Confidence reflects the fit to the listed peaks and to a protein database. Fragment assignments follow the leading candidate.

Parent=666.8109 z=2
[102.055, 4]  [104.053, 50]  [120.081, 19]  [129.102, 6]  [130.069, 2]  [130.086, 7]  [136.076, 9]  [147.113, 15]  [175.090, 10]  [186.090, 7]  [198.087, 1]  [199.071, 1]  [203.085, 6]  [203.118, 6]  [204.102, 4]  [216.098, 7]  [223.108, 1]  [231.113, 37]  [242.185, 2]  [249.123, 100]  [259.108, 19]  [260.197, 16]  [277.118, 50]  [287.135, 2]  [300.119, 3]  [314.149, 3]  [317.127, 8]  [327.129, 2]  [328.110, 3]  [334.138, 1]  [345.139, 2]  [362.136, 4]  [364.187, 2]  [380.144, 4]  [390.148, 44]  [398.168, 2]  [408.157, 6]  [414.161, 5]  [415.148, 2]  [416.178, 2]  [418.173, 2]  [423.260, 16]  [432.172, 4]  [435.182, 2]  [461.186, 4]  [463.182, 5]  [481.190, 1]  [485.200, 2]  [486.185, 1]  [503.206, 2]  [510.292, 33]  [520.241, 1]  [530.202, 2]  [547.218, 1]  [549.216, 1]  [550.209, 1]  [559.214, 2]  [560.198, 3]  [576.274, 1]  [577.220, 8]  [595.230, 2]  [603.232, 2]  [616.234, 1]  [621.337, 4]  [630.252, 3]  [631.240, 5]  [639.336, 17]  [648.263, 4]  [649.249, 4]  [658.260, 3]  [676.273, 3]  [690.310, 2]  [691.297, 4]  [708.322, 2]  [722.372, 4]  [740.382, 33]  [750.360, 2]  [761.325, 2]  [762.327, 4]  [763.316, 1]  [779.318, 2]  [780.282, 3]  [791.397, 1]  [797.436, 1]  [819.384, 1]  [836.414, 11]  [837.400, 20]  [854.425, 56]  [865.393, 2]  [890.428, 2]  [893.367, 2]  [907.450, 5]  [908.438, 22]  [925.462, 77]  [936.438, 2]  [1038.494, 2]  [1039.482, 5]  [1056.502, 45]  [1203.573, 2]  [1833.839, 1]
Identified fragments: 147.113 -> y1, 260.197 -> y2, 423.260 -> y3, 510.292 -> y4, 639.336 -> y5, 740.382 -> y6, 854.425 -> y7, 925.462 -> y8, 1056.502 -> y9, 1203.573 -> y10, 277.118 -> b2, 408.157 -> b3, 129.102 -> y1-H2O, 130.086 -> y1-NH3, 242.185 -> y2-H2O, 722.372 -> y6-H2O, 836.414 -> y7-H2O, 837.400 -> y7-NH3, 907.450 -> y8-H2O, 908.438 -> y8-NH3, 1038.494 -> y9-H2O, 1039.482 -> y9-NH3, 520.241 -> y9-NH3 2+, 259.108 -> b2-H2O, 390.148 -> b3-H2O, 461.186 -> b4-H2O, 676.273 -> b6-H2O, 102.055 -> a1, 249.123 -> a2, 175.090 -> internal MA-CO, 198.087 -> internal NT-H2O, 203.085 -> internal MA, 216.098 -> internal NT, 287.135 -> internal ANT, 317.127 -> internal MAN, 327.129 -> internal NTE-H2O, 345.139 -> internal NTE, 362.136 -> internal ESY-H2O, 364.187 -> internal SYL, 380.144 -> internal ESY, 416.178 -> internal ANTE, 418.173 -> internal MANT, 432.172 -> internal NTES, 481.190 -> internal TESY, 104.053 -> imm. M, 120.081 -> imm. F, 136.076 -> imm. Y
What it could be: {"EFMANTESYLK": "confident, 99%"}
Modifications: none
Formula: C59H89N13O20S
Theoretical neutral mass: 1331.6068 Da
Precursor mass error: +0.4 ppm
Backbone bonds with an ion: 10 of 10
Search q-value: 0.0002
Measured neutral mass: 1331.607 Da
Order not shown by the fragments: none

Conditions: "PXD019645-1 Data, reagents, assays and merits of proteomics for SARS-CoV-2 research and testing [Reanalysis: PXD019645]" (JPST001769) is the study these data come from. The digesting enzyme was trypsin. Acquired on Orbitrap Fusion Lumos.